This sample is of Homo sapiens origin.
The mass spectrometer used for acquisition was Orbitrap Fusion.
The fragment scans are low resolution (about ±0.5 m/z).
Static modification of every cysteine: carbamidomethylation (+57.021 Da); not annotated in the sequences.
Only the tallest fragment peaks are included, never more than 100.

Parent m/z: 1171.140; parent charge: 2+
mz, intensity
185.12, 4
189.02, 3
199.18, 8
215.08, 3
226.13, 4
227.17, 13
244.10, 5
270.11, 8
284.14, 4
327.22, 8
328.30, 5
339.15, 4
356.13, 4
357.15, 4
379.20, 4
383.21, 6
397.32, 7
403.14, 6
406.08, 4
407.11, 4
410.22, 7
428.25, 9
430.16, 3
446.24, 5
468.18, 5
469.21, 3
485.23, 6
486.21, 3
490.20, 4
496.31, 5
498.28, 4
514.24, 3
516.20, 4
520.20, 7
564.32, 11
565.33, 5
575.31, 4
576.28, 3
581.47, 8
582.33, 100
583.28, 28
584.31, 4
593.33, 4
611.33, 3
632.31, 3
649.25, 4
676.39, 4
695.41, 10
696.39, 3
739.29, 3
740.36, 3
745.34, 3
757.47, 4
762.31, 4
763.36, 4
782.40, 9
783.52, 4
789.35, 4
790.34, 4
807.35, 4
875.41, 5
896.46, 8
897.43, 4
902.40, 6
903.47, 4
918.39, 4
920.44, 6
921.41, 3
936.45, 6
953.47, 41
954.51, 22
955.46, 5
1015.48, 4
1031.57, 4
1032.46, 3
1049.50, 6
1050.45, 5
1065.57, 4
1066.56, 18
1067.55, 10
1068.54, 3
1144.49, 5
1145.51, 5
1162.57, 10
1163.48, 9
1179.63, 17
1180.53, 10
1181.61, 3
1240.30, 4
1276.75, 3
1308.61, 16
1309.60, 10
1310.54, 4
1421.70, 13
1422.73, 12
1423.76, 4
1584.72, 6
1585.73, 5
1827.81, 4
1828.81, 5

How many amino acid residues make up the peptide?
The peptide is 22 residues long.

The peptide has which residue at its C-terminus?
Lysine, i.e. K.

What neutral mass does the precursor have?
Take the m/z, subtract 1.00728, multiply what remains by 2, and you get 2340.265 Da.

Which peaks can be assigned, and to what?
226.13: y2
327.22: y3
428.25: y4
485.23: y5
582.33: y6
695.41: y7
782.40: y8
896.46: y9
953.47: y10
1066.56: y11
1179.63: y12
1308.61: y13
1421.70: y14
227.17: b2
514.24: b5
757.47: b7
920.44: b8
1162.57: b10
410.22: y4-H2O
468.18: y5-NH3
564.32: y6-H2O
936.45: y10-NH3
397.32: b4-H2O
496.31: b5-H2O
611.33: b6-H2O
739.29: b7-H2O
740.36: b7-NH3
902.40: b8-H2O
1015.48: b9-H2O
1144.49: b10-H2O
1145.51: b10-NH3
199.18: a2
583.28: y6 isotope
696.39: y7 isotope
783.52: y8 isotope
897.43: y9 isotope
921.41: b8 isotope
954.51: y10 isotope
1067.55: y11 isotope
1163.48: b10 isotope
1180.53: y12 isotope
1309.60: y13 isotope
1422.73: y14 isotope

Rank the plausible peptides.
ILTSVDQYLELIGNSLPGTTAK[+8.0142] [99%]

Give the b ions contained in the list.
b2, b5, b7, b8 and b10.

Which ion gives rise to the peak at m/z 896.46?
m/z 896.46 is identified as y9, representing the last 9 residues (NSLPGTTAK), charge 1+.

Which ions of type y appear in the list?
y2, y3, y4, y5, y6, y7, y8, y9, y10, y11, y12, y13 and y14.